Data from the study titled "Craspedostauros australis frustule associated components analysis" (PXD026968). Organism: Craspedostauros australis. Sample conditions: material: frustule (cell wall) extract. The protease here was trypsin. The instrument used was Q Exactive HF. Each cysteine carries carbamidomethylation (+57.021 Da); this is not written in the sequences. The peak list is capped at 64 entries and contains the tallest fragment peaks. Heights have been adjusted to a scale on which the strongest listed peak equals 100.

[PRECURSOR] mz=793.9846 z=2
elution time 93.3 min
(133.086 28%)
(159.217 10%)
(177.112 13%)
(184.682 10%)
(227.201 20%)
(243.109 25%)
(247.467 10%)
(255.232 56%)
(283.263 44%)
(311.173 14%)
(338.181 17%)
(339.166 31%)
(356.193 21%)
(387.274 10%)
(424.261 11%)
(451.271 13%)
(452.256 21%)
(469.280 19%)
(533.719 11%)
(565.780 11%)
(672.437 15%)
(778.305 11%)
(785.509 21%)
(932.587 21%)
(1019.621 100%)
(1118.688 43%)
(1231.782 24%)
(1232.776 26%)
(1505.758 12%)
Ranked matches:
1) QNLLVSFITAIVIR (high)
Modified residues: none; Chemical formula: C74H127N19O19; Calculated monoisotopic mass: 1585.9556 Da; Precursor error: -0.6 ppm; Intensity explained: 61%; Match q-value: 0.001; Source protein: VWFD domain-containing protein (CAUS1442_LOCUS2812, A0A7R9WQ56); Protein positions: 807-820; Observed mass: 1585.955 Da; Residues the ladder does not order: Q1-N2, T9-I11, V12-R14
Assigned peaks:
(133.086 28%) = ?
(159.217 10%) = ?
(177.112 13%) = ?
(184.682 10%) = ?
(227.201 20%) = ?
(243.109 25%) = b(2)
(247.467 10%) = ?
(255.232 56%) = ?
(283.263 44%) = ?
(311.173 14%) = ?
(338.181 17%) = b(3)-18
(339.166 31%) = b(3)-17
(356.193 21%) = b(3)
(387.274 10%) = y(3)
(424.261 11%) = ?
(451.271 13%) = b(4)-18
(452.256 21%) = b(4)-17
(469.280 19%) = b(4)
(533.719 11%) = ?
(565.780 11%) = ?
(672.437 15%) = y(6)
(778.305 11%) = ?
(785.509 21%) = y(7)
(932.587 21%) = y(8)
(1019.621 100%) = y(9)
(1118.688 43%) = y(10)
(1231.782 24%) = y(11)
(1232.776 26%) = y(11) iso1
(1505.758 12%) = ?